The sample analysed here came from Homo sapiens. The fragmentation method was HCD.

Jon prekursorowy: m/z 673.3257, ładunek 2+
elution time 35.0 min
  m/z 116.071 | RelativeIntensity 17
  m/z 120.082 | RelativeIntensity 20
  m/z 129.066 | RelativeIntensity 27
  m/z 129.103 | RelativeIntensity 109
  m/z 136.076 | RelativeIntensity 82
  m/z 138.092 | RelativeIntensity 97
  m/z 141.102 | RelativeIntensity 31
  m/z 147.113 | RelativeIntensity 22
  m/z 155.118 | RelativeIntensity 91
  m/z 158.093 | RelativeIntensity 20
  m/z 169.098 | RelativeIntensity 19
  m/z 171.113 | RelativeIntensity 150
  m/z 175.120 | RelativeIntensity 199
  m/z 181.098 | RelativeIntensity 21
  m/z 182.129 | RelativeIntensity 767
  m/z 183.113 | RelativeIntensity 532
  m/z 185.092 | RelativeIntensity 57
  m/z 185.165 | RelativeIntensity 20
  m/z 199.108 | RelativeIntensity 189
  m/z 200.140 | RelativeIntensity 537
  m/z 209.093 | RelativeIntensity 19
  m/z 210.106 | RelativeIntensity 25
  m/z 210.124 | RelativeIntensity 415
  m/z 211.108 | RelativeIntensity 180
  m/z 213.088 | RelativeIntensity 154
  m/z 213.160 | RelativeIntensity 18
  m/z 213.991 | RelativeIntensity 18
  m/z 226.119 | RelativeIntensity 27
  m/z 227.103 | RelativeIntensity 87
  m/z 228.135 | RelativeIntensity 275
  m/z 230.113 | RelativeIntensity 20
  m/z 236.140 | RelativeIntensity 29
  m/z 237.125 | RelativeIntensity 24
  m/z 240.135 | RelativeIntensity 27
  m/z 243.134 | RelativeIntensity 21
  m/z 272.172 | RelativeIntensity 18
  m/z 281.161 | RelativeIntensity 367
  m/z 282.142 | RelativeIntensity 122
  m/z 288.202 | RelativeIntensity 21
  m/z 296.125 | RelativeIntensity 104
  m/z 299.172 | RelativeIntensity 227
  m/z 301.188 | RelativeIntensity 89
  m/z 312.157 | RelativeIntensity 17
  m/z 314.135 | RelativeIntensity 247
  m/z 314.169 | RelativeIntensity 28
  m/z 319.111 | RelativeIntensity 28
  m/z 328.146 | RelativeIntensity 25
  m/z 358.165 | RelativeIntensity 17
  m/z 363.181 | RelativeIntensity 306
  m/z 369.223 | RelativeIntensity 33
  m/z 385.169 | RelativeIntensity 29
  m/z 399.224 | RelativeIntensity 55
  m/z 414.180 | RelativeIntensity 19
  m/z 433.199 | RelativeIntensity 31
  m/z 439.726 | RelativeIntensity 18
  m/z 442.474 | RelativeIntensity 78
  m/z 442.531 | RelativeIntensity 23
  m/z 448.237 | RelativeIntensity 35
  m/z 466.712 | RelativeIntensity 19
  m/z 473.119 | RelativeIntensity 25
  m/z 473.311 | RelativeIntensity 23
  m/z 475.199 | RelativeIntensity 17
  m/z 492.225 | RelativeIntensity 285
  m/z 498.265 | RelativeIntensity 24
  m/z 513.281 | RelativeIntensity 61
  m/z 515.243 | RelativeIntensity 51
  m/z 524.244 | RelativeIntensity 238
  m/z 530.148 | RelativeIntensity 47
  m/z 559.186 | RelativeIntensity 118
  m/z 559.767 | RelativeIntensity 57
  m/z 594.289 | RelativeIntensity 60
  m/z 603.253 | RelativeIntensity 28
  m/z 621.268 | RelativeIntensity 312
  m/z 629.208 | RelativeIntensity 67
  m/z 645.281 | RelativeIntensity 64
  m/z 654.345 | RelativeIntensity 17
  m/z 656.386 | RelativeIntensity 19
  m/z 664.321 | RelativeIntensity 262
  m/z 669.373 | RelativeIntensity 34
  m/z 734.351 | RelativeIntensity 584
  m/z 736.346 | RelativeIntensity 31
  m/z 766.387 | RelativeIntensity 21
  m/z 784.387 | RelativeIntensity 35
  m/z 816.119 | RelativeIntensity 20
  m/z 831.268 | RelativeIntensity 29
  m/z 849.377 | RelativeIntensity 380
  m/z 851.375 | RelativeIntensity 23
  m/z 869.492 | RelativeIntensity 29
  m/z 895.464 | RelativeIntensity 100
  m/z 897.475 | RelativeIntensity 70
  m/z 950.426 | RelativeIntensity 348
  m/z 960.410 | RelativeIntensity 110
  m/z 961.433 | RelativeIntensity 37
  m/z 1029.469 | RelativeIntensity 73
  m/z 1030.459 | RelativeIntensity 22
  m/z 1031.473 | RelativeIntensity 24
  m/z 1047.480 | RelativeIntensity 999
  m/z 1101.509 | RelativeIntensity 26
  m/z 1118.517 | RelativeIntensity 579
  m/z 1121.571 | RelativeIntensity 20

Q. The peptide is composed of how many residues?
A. Residues: 12.

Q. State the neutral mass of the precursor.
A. Result 1344.637 Da; calc: (m/z − 1.00728) × 2.

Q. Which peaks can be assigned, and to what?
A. y9+ = 1047.480 | y6+ = 734.351 | y10+ = 1118.517 | a2+ = 200.140 | b2-H2O+ = 210.124 | y7+ = 849.377 | b3-H2O+ = 281.161 | y8+ = 950.426 | y5+ = 621.268 | y3+ = 363.181 | y4+ = 492.225 | b2+ = 228.135 | parent-H2O++ = 664.321 | internal PTD = 314.135 | y9++ = 524.244 | b3+ = 299.172 | y1+ = 175.120 | internal PT = 199.108 | b2-NH3+ = 211.108 | internal VA = 171.113 | b3-NH3+ = 282.142 | internal PTD-H2O = 296.125 | y9-H2O+ = 1029.469 | b6-H2O+ = 594.289 | y10++ = 559.767 | y9-H2O++ = 515.243 | internal AP-CO = 141.102 | y5-H2O+ = 603.253 | y9-NH3+ = 1030.459 | internal PT-H2O = 181.098 | internal IE = 243.134 | y1-NH3+ = 158.093 | y8-H2O++ = 466.712 | internal AP = 169.098 | y4-NH3+ = 475.199

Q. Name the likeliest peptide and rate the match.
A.
1. QVAPTDIEEGMR (99%)